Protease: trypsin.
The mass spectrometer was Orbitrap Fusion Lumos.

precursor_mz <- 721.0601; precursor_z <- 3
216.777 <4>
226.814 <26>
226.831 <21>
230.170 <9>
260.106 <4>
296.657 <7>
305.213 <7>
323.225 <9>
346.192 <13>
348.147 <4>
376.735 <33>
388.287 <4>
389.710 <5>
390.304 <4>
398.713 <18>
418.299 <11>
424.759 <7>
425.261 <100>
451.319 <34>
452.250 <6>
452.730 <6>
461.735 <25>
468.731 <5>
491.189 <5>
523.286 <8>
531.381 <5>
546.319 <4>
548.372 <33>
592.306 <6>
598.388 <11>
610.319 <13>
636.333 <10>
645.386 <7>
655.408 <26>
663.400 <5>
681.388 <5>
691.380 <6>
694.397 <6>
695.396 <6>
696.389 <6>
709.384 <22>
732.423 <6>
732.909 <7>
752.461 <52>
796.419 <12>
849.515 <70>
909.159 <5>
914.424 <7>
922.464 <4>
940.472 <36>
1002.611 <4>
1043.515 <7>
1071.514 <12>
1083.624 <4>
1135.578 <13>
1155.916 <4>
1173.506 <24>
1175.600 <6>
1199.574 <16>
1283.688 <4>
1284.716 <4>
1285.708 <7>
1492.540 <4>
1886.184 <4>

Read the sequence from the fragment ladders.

Precursor m/z 721.0601 at 3+ works out to 2160.158 Da neutral mass.

y ions in order from the C-terminus, measured from water plus a proton (19.018):
y1 451.319: +432.301 = K(+304.21)
y2 598.388: +147.069 = F
y3 655.408: +57.020 = G
y4 752.461: +97.053 = P
y5 849.515: +97.054 = P
Subtracting the last y ion from MH+: 1311.65 = a gap (residues unknown)

b ions in order from the N-terminus, measured from a proton (1.007):
b1 452.250: +451.243 = M(+15.99) with the terminal +304.21
b2 523.286: +71.036 = A
b3 610.319: +87.033 = S
b4 709.384: +99.065 = V
b5 796.419: +87.035 = S
b7 940.472: +144.053 = tentatively G + S, order unknown
b8 1071.514: +131.042 = M
b9 1199.574: +128.060 = Q

Across the two ladders, b 1199.574 to the complement of y 849.515: 113.08 = L/I

These steps get as far as [TMTpro]-M[Oxidation]ASVS[144.053]MQLPPGFK[TMTpro], leaving the gaps open. Leu and Ile weigh the same, so both are written L.

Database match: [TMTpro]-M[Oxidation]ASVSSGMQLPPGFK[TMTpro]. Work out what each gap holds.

Gap 144.053 -> SG (144.053)
Whole peptide: calculated 2160.157 Da, measured 2160.158.

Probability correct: 99%
Assigned peaks: 451.319 -> y1 | 598.388 -> y2 | 655.408 -> y3 | 752.461 -> y4 | 376.735 -> y4^2 | 849.515 -> y5 | 425.261 -> y5^2 | 452.250 -> b1 | 523.286 -> b2 | 610.319 -> b3 | 709.384 -> b4 | 796.419 -> b5 | 940.472 -> b7 | 1071.514 -> b8 | 1199.574 -> b9 | 546.319 -> b3-CH4SO | 592.306 -> b3-H2O | 645.386 -> b4-CH4SO | 691.380 -> b4-H2O | 732.423 -> b5-CH4SO | 922.464 -> b7-H2O | 1135.578 -> b9-CH4SO | 681.388 -> a4 | 1043.515 -> a8 | 260.106 -> internal MQ | 305.213 -> cleaved tag